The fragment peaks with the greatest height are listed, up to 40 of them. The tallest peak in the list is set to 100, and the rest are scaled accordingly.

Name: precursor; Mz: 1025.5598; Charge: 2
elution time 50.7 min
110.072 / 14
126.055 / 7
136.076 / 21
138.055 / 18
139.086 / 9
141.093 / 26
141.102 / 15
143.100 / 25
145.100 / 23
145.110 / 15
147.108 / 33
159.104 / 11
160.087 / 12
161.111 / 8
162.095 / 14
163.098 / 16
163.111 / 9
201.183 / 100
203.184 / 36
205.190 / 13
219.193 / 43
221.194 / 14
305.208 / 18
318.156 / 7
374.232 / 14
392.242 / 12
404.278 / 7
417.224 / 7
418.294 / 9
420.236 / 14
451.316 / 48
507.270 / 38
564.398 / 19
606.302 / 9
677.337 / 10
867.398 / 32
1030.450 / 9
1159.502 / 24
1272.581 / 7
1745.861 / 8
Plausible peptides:
- (itraq8)-SDTSGDYEITLLK(itraq8), high, 99%
Chemical formula: C76[13C]14H148N20[15N]2O31; Calculated monoisotopic mass: 2049.1091 Da; Mass error: -2.0 ppm; Cleavages seen: 8 of 12; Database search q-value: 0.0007; Protein: Annexin A3 (ANXA3, P12429); Residues: 305-317; Taxon: Homo sapiens
Assignments: 451.316 (y1), 564.398 (y2), 392.242 (b1), 507.270 (b2), 867.398 (b6), 1030.450 (b7), 1159.502 (b8), 1272.581 (b9), 677.337 (b4-H2O), 136.076 (imm(Y)), 305.208 (whole tag)

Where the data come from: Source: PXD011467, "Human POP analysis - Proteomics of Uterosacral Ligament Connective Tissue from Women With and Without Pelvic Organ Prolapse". organism=Homo sapiens. Conditions of this sample: material: uterosacral ligament connective tissue. Protease used: trypsin. Acquired on Q Exactive.